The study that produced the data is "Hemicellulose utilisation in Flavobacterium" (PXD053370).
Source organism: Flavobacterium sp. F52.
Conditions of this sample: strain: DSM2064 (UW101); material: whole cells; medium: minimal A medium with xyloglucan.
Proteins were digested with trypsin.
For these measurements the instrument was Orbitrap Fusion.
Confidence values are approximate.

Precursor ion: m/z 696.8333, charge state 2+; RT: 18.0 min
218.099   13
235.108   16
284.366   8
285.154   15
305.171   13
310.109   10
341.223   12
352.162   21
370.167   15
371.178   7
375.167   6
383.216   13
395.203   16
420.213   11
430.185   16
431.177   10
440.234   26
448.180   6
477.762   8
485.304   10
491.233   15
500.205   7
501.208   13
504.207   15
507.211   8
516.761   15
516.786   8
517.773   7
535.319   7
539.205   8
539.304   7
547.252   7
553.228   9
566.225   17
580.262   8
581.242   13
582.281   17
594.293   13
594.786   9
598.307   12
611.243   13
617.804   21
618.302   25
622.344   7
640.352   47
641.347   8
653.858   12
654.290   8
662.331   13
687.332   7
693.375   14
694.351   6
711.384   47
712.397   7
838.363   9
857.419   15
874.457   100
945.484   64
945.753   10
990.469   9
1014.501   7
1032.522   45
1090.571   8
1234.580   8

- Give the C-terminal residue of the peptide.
  R (arginine).

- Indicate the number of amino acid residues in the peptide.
  Its length is 14 residues.

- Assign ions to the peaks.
  y(3)+ 383.216; y(4)+ 440.234; y(5)+ 539.304; y(6)+ 640.352; y(7)+ 711.384; y(8)+ 874.457; y(9)+ 945.484; y(10)+ 1032.522; y(10)++ 516.761; y(11)++ 582.281; y(12)+ 1234.580; y(12)++ 617.804; b(5)+ 448.180; y(6)-H2O+ 622.344; y(7)-H2O+ 693.375; y(7)-NH3+ 694.351; y(8)-NH3+ 857.419; y(10)-H2O+ 1014.501; b(6)-H2O+ 501.208; internal AY 235.108; internal TVGH 395.203; y(12)++ iso1 618.302

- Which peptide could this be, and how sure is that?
  1) ASAMSAYATVGHAR: 99%